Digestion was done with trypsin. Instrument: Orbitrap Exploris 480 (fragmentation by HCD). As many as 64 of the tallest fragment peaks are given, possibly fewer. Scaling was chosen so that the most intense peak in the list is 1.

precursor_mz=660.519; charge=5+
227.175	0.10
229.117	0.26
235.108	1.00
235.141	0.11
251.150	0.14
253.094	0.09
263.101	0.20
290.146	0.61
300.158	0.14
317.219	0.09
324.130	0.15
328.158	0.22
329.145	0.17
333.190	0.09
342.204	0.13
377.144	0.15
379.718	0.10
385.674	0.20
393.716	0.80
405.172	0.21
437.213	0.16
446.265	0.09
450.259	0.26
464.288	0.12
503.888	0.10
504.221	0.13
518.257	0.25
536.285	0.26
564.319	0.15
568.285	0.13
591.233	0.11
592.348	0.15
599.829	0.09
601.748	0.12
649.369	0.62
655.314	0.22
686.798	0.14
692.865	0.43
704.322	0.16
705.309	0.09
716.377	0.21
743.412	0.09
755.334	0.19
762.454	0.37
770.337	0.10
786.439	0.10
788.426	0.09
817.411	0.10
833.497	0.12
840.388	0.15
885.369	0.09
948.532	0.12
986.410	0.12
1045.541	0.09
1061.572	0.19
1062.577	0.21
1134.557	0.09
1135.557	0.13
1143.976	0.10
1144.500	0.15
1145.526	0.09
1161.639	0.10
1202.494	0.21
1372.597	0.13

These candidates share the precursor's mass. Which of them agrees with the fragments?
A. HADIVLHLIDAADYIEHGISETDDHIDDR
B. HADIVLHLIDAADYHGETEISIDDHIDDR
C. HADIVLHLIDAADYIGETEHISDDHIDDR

HADIVLHLIDAADYIEHGISETDDHIDDR, choice A. How many b and y ions match? 25 for A, 19 for B and 19 for C.

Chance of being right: 99%
Peak assignments:
mz,ion
290.146,y2
405.172,y3
518.257,y4
655.314,y5
328.158,y5²⁺
770.337,y6
385.674,y6²⁺
885.369,y7
986.410,y8
1202.494,y10
601.748,y10²⁺
1372.597,y12
686.798,y12²⁺
755.334,y13²⁺
503.888,y13³⁺
1143.976,y20²⁺
324.130,b3
437.213,b4
536.285,b5
649.369,b6
393.716,b7²⁺
450.259,b8²⁺
564.319,b10²⁺
599.829,b11²⁺
692.865,b13²⁺
227.175,int(LI)
229.117,int(DI)
251.150,int(LH)
253.094,int(DH)
300.158,int(ADI)
342.204,int(LID)
504.221,y13³⁺ M+1
Likely also present: DFGGVDILVNNAGIQFVAK [z=3] - b2 263.101, y3 317.219, b4 377.144, y4 464.288, y5 592.348, b7 704.322, y7 762.454, b8 817.411, y10 1061.572